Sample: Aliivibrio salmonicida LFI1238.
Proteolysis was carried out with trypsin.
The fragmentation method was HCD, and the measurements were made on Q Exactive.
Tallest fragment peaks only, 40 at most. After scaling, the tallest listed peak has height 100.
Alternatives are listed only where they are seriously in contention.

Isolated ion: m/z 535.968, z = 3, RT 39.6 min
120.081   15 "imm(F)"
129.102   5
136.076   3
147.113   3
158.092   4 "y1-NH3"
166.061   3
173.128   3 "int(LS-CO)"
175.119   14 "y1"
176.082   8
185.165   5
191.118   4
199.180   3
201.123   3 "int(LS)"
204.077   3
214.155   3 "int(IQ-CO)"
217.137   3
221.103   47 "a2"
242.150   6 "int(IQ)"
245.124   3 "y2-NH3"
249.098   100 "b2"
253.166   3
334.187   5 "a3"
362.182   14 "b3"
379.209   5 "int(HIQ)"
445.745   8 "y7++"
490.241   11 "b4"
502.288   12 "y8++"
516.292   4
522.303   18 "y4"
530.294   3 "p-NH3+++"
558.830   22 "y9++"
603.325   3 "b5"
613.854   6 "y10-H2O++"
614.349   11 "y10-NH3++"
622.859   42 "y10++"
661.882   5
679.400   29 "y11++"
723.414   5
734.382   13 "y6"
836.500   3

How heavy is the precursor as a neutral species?
Take the m/z, subtract 1.00728, multiply what remains by 3, and you get 1604.882 Da.

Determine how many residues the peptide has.
It contains 13 residues.

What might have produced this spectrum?
(-17.03)-QHIQLIRPDFLSR
Match confidence: firm, 99%
Could also be: -